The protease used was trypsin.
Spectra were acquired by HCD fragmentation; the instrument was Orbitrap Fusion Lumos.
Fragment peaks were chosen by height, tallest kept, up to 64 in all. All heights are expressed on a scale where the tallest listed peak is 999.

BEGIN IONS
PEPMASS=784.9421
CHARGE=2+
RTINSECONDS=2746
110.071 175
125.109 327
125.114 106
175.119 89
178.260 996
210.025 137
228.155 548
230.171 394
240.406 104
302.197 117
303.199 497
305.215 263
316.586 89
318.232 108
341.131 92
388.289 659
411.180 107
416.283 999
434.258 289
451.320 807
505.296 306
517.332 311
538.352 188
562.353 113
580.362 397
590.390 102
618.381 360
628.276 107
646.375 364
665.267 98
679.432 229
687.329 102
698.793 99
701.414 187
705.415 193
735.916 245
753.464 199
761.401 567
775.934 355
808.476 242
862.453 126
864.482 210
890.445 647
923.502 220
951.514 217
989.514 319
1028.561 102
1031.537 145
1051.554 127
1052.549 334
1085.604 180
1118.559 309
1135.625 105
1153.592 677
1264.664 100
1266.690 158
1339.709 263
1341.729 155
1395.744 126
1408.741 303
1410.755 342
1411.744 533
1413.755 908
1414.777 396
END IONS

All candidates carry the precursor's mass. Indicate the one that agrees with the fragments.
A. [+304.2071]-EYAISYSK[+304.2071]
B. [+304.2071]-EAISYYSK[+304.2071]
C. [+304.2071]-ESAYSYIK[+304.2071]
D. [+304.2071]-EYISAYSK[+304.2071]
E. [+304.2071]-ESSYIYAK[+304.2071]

B
The matched b and y ions number 7 for A, 12 for B, 4 for C, 7 for D and 4 for E.

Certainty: 0.90
Matched peaks:
cleaved tag 305.22
b(1) 434.26
y(1) 451.32
b(2) 505.30
y(2) 538.35
a(3) 590.39
b(3) 618.38
y(3) 701.41
b(4) 705.42
parent-H2O 2+ 775.93
y(4) 864.48
y(5) 951.51
b(6) 1031.54
b(7) 1118.56
y(7) 1135.63